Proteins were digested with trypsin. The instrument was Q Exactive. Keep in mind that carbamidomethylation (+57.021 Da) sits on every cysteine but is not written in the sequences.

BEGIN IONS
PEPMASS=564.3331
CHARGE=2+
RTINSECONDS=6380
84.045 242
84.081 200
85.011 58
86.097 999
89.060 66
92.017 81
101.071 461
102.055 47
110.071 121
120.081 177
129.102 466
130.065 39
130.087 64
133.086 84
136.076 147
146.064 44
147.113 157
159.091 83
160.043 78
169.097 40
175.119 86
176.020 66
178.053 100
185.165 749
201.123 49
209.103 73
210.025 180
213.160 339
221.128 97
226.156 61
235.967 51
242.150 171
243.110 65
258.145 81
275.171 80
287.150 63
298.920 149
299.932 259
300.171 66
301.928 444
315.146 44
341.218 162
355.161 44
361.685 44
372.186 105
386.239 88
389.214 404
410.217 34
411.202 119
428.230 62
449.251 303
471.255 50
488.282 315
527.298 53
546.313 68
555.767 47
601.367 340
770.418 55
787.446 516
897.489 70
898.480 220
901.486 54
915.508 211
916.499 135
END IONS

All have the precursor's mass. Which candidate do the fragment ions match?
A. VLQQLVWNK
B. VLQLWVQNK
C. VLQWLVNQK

C = VLQWLVNQK. Matched b and y ions by option: 6 for A, 7 for B and 10 for C.

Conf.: 0.99
Fragment matches: 147.113 = y1 +K; 275.171 = y2 +Q; 389.214 = y3 +N; 488.282 = y4 +V; 601.367 = y5 +L; 787.446 = y6 +W; 915.508 = y7 +Q; 213.160 = b2 +VL; 341.218 = b3 +Q; 527.298 = b4 +W; 129.102 = y1-H2O; 130.087 = y1-NH3; 258.145 = y2-NH3; 372.186 = y3-NH3; 471.255 = y4-NH3; 770.418 = y6-NH3; 898.480 = y7-NH3; 185.165 = a2; 242.150 = int. LQ; 243.110 = int. NQ; 287.150 = int. QW-CO; 300.171 = int. WL; 315.146 = int. QW; 428.230 = int. LQW; 84.045 = Imm-Q-NH3; 84.081 = Imm-K-NH3; 86.097 = Imm-L/I; 101.071 = Imm-Q; 159.091 = Imm-W